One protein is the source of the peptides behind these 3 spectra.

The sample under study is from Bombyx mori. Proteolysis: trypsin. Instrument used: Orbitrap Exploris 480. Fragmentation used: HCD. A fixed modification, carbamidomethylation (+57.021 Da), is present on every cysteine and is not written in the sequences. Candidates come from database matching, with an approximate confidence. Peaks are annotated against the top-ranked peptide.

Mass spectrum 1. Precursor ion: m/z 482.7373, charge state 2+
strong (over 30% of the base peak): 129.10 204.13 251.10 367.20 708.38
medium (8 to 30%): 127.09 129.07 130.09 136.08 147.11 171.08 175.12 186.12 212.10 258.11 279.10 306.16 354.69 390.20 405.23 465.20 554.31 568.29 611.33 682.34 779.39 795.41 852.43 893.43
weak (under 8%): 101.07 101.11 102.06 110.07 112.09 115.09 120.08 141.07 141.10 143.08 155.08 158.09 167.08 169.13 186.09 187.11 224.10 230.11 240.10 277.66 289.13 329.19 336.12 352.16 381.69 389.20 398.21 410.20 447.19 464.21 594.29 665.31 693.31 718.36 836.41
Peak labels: y1 +R 175.12; y2 +M 306.16; y3 +V 405.23; y4 +Y 568.29; y5 +N 682.34; y6 +P 779.39; y6²⁺ 390.20; y7 +G 836.41; y8 +G 893.43; b2 +AG 129.07; y2-NH3 289.13; y5-NH3 665.31; y6-NH3²⁺ 381.69; y7-NH3²⁺ 410.20; a2 101.07; a3 158.09; internal GGP 212.10; imm R-NH3 112.09; imm Y 136.08
Rank 1: AGGPNYVMR (99%)

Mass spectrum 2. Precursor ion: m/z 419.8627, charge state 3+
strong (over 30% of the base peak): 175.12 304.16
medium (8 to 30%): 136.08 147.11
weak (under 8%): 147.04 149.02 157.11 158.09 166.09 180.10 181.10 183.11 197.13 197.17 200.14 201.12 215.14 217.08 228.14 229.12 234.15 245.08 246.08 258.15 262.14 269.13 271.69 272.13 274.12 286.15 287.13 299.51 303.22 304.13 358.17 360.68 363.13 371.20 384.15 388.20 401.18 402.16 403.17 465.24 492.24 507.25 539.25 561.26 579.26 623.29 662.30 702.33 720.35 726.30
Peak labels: y1 +K 147.11; y2 +S 234.15; y3 +H 371.20; y5 +HD 623.29; y6 +P 720.35; y6²⁺ 360.68; y6-H2O 702.33; y9-NH3²⁺ 539.25; b2-H2O 274.12; imm Y 136.08
Rank 1: YQVM[Oxidation]PHDHSK (98%)

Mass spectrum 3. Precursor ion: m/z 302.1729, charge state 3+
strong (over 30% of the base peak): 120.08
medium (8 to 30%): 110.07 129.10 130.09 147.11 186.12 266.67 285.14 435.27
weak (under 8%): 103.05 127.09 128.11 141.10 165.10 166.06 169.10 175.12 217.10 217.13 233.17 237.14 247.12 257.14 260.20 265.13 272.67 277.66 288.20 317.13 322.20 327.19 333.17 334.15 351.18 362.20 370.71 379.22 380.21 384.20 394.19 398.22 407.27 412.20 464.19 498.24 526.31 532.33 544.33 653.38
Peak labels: y1 +K 147.11; y2 +L 260.20; y3 +F 407.27; y4 +H 544.33; y4²⁺ 272.67; y5²⁺ +V 322.20; y6²⁺ +N 379.22; b4 498.24; y1-H2O 129.10; y1-NH3 130.09; y4-H2O 526.31; y6-NH3²⁺ 370.71; internal VH 237.14; internal HF-CO 257.14; internal HF 285.14; internal NVH 351.18; internal VHF 384.20; internal HFL 398.22; imm H 110.07; imm F 120.08
Rank 1: FNVHFLK (99%)

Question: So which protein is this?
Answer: Multifunctional fusion protein (101741966, A0A8R1WLM8).

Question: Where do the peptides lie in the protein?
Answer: YQVMPHDHSK (80-89), FNVHFLK (172-178), AGGPNYVMR (533-541).

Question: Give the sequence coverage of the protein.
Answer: 5% of the protein: 26 of 565 residues.